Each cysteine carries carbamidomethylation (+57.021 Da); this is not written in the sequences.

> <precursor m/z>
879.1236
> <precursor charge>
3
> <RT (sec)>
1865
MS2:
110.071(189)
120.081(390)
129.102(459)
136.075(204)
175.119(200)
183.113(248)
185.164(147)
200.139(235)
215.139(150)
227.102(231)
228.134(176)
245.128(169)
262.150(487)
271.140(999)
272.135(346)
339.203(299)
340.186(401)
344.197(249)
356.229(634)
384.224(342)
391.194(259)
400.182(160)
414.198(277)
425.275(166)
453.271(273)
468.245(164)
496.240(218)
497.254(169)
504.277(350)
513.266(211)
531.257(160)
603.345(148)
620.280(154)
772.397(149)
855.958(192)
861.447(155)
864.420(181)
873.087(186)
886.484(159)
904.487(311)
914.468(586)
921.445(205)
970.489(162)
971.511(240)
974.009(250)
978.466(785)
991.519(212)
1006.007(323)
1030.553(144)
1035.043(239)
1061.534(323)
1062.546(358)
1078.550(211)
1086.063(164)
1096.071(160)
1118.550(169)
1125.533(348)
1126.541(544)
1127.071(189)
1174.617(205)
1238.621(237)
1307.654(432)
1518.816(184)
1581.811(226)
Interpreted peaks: y1 +R (175.119); y2 +S (262.150); y3 +E (391.194); y4 +L (504.277); y5 +V (603.345); y7 +M[Oxidation]N (864.420); y8 +G (921.445); y9 +G (978.466); y10 +F (1125.533); y11 +L (1238.621); y14 +PFV (1581.811); b3 +VGN (271.140); b4 +I (384.224); b5 +E (513.266); y9-64 (914.468); y10-64 (1061.534); y11-64 (1174.617); b5-17 (496.240); a2 (129.102); a4 (356.229); int(PFV) (344.197); int(GNIE) (414.198); immonium F (120.081); y10-64 iso1 (1062.546)
Proposed peptide: VGNIEIANDKPFVLFGGM[Oxidation]NVLESR
Assignment confidence: 99%
Alternatives: nothing close
Modifications: oxidation on M18
Monoisotopic mass: 2634.3476 Da
Residues the ladder does not order: V1-N3, I6-K10, P11-V13, M18-N19

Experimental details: The peptides come from proteins digested with trypsin. Spectrometer: Orbitrap Astral.